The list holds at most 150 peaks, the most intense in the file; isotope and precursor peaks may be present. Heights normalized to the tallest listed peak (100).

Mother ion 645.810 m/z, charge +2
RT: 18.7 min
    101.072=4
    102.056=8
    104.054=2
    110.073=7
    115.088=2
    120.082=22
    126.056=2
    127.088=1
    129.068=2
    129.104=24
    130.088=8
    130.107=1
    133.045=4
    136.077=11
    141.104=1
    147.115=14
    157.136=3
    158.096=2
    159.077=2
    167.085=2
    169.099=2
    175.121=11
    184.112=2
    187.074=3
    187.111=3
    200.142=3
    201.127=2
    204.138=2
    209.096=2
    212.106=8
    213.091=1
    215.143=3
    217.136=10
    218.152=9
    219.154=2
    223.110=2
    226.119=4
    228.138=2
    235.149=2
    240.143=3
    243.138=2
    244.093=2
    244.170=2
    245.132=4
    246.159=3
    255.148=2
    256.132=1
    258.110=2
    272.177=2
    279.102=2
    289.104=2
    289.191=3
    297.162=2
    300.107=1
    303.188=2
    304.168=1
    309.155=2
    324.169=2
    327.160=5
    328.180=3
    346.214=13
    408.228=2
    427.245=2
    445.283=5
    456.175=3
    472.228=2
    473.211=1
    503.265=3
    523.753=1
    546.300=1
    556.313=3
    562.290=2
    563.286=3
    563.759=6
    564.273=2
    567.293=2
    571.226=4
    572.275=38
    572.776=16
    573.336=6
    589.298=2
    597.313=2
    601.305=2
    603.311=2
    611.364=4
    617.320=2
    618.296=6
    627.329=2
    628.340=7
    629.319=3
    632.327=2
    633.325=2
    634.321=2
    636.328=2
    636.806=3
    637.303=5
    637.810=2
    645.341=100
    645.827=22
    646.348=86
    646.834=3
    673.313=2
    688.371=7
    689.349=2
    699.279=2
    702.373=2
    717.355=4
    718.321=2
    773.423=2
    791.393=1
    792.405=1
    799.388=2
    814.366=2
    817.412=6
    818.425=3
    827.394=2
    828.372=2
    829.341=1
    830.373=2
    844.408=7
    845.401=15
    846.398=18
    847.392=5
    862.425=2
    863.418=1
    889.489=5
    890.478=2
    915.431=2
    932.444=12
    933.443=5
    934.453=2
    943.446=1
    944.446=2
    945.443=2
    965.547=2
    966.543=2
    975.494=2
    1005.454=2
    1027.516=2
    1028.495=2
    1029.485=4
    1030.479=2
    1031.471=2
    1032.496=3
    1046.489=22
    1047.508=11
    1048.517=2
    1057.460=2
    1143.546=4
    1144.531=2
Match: FPNDEDQVGAAK
ID confidence: confident, 99%
Modifications: none; Monoisotopic mass: 1289.5888 Da; Bonds covered: 10 of 11; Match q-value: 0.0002; From protein: Prolyl 4-hydroxylase subunit alpha-1 (P4HA1, P13674); Protein's organism: Homo sapiens; Precursor neutral mass: 1289.605 Da; Peptide ends: one end was not made by the enzyme
Identified fragments: Imm-Q (101.072); Imm-E (102.056); Imm-F (120.082); y1-H2O (129.104); y1-NH3 (130.088); y1-H2O 13C (130.107); y1 (147.115); y2-H2O (200.142); y2-NH3 (201.127); a2 (217.136); y2 (218.152); y2 13C (219.154); VGA internal (228.138); b2 (245.132); y3 (289.191); y4 (346.214); y5 (445.283); PNDE internal (456.175); y10 2+ (523.753); y6-NH3 (556.313); y11-NH3 2+ (563.759); y11 2+ (572.275); y11 2+ 13C (572.776); precursor-H2O 2+ (636.806); y7 (688.371); y8 (817.412); y9 (932.444); y9 13C (933.443); y9 13C2 (934.453); y10 (1046.489); y11 (1143.546)

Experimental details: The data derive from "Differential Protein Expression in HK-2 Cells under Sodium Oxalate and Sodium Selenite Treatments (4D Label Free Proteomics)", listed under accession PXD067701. The specimen is from Homo sapiens. Experimental condition: strain: HK-2; material: cells. Proteins were proteolysed with trypsin. Acquired on Q Exactive with HCD.